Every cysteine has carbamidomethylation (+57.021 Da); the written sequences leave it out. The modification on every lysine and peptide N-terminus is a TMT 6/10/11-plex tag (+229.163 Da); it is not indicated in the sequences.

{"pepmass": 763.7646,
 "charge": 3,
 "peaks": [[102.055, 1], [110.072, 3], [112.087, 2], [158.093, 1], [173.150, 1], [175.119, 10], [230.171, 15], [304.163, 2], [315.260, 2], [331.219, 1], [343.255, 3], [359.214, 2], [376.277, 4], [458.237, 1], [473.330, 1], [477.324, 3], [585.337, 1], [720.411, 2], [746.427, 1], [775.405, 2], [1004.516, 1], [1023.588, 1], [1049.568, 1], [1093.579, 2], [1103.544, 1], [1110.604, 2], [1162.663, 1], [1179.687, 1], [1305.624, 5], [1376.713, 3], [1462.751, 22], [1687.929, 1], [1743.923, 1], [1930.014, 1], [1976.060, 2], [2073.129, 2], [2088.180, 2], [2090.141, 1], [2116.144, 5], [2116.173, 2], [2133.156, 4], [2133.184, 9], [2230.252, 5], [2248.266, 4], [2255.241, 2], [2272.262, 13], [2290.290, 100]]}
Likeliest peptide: LWSNSHRPELVRPALER
Estimated confidence: highly likely
Modified residues: only the fixed ones
Elemental formula: C99[13C]4H166N31[15N]O27
Calculated monoisotopic mass: 2288.2705 Da
Precursor error: +0.7 ppm
Matched intensity: 20%
Protein: Aldo-keto reductase family 1 member C2 (AKR1C2, P52895)
Species: Homo sapiens
Precursor neutral mass: 2288.272 Da
Order taken from the database: W2-R7, P8-R12, P13-L15
Annotation: 175.119: y1 | 304.163: y2 | 585.337: y5 | 1179.687: y10 | 343.255: b1 | 1110.604: b7 | 158.093: y1-NH3 | 1162.663: y10-NH3 | 1743.923: y15-NH3 | 1930.014: y16-NH3 | 1093.579: b7-NH3 | 1687.929: b12-NH3 | 1049.568: b16-NH3 2+ | 315.260: a1 | 102.055: immonium E | 110.072: immonium H | 112.087: immonium R-NH3 | 230.171: whole tag

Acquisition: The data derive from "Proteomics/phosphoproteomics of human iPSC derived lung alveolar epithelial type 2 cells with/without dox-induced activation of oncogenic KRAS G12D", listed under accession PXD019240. Sample species: Homo sapiens. Conditions of this sample: strain: iPSC line with NKX2-1 GFP and SFTPC tdTomato reporters; material: iPSC-derived alveolar epithelial type 2 cells; genotype: doxycycline-inducible KRAS G12D in AAVS1; extract: whole proteome; tmt mix: doxycycline vs vehicle. Proteolysis: trypsin. Mass spectrometer used: Q Exactive HF-X. These are deconvoluted peaks, so an ion of higher charge, the precursor included, can appear at its 1+ m/z.